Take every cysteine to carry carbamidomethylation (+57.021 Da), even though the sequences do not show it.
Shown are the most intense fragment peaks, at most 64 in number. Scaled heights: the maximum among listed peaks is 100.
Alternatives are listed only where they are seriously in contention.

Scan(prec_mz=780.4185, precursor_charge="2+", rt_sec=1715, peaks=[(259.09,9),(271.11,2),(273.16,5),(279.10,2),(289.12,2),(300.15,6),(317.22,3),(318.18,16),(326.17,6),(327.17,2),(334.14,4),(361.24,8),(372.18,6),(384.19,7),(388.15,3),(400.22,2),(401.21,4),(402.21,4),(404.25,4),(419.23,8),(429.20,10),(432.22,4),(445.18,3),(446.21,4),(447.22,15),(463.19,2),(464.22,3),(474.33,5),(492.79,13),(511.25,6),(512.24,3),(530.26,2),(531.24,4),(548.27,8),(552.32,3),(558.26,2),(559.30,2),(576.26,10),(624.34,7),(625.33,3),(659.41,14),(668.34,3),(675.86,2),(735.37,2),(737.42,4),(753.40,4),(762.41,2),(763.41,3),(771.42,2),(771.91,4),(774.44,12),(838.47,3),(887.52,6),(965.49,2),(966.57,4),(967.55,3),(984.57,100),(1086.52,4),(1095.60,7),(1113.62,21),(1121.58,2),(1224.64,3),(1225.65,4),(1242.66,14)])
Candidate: FGLEEPLDGQILTK
Probability: 0.99
Molecular formula: C71H114N16O23
Calculated monoisotopic mass: 1558.8243 Da
Bond coverage: 8 of 13
Protein match: DNA-directed RNA polymerase subunit beta (rpoB, Q1D7U3)
Protein positions: 431-444
Organism: Myxococcus xanthus
Observed mass: 1558.822 Da
Residues whose order the peaks leave open: F1-L3, G9-Q10, L12-K14
Annotated peaks: [(259.09, "int(EE)"), (300.15, "int(GLE)"), (318.18, "b3"), (326.17, "int(PLD)"), (361.24, "y3"), (372.18, "int(LEE)"), (419.23, "a4"), (447.22, "b4"), (474.33, "y4"), (492.79, "y9(2+)"), (511.25, "int(PLDGQ)"), (548.27, "a5"), (576.26, "b5"), (624.34, "int(PLDGQI)"), (659.41, "y6"), (771.42, "precursor-18(2+)"), (771.91, "precursor-17(2+)"), (774.44, "y7"), (887.52, "y8"), (966.57, "y9-18"), (967.55, "y9-17"), (984.57, "y9"), (1095.60, "y10-18"), (1113.62, "y10"), (1224.64, "y11-18"), (1225.65, "y11-18 13C"), (1242.66, "y11")]

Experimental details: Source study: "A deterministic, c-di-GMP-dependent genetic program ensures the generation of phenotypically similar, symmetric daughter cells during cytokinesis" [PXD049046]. The sample under study is from Myxococcus xanthus. The study asks how the diguanylate cyclase DmxA is recruited to the cell division site in Myxococcus xanthus and how its cytokinesis-timed c-di-GMP burst yields phenotypically similar daughter cells. Proximity labelling with miniTurbo-tagged baits (DmxA, FtsK) versus an sfGFP-miniTurbo control was used in cephalexin-treated cells to find divisome partners. Sample conditions: material: cells; treatment: biotin 100 µM and cephalexin 35 µg/ml; time: 4 h; medium: 1% CTT liquid medium; extract: streptavidin enrichment of biotinylated proteins, on-bead tryptic digest. Enzyme: trypsin. Note that the data were acquired on Orbitrap Exploris 480 with HCD fragmentation.